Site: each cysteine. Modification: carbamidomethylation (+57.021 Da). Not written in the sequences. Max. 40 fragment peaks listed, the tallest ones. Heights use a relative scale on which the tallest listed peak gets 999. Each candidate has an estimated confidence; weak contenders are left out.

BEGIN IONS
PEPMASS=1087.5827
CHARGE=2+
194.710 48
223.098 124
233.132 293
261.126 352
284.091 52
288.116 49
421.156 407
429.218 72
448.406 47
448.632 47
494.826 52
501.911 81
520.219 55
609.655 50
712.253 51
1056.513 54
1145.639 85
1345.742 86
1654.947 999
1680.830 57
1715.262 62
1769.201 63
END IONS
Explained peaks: 233.132 (a2); 261.126 (b2); 421.156 (b3); 520.219 (b4); 1145.639 (y12); 1345.742 (y14); 1654.947 (y17)
Proposed peptide: M(+15.99)ICVPVLTVGQSLSADLGAVK (90%)
Elemental formula: C94H164N24O30S2
Mass error: +1.0 ppm
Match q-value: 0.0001
Protein match: UDP-N-acetyl-D-mannosamine dehydrogenase (NVIE_027330, A0A060HPE7)
Taxon: Nitrososphaera viennensis
Precursor neutral mass: 2173.151 Da
Order not shown by the fragments: M1-I2, P5-L7, T8-V9, G10-K21

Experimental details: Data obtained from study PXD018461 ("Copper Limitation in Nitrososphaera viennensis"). Sampled organism(s): Nitrososphaera viennensis EN76. The sample: strain: EN76; material: cells; treatment: copper limitation (TETA chelator); time: 13 days; extract: TRIzol protein extract. Enzyme: trypsin. Tandem mass spectra were obtained on Q Exactive Plus. Fragment m/z values are singly charged equivalents where a charge could be assigned, and as recorded otherwise.